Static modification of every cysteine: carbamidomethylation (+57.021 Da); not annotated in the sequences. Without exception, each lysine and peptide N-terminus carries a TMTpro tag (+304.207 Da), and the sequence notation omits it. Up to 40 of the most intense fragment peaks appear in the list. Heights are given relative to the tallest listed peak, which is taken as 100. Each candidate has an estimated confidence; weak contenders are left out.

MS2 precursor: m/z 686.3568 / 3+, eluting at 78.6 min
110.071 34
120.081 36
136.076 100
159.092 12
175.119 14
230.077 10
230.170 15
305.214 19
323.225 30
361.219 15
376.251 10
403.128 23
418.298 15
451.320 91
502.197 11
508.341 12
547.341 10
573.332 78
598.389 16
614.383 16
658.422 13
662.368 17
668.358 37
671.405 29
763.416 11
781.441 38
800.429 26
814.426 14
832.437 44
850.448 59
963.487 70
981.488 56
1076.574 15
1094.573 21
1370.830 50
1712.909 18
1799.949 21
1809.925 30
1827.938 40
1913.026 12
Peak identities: 136.076: immonium Y; 175.119: y1; 305.214: whole tag; 361.219: y3; 418.298: b1; 547.341: b2; 662.368: b3; 763.416: b4; 800.429: y7; 832.437: b5-H2O; 850.448: b5; 963.487: y8; 981.488: b6; 1076.574: y9; 1094.573: b7
Candidates:
1. IEDTSMIYIPNDSVR (confident)
Modified residues: only the fixed ones; Formula: C83[13C]7H146N20[15N]2O30S; Backbone bonds with an ion: 10 of 14; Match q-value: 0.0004; From protein: FIG4 phosphoinositide 5-phosphatase (Fig4, A6KTC8); Location: 127-141; Precursor neutral mass: 2056.049 Da; Order not fixed by the main ion series: I9-D12, S13-V14

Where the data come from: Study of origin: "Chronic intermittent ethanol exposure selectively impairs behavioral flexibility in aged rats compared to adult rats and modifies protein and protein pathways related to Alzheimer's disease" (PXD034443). The sample is from Rattus norvegicus. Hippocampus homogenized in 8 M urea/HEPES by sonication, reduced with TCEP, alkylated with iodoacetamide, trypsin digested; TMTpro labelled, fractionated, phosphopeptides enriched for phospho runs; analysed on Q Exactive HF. Experimental condition: material: hippocampus; time: young adult (8 weeks old at start); tmt mix: ethanol gavage and water gavage rats; fraction: 19. Digestion of the proteins employed trypsin. Instrument of acquisition: Q Exactive HF.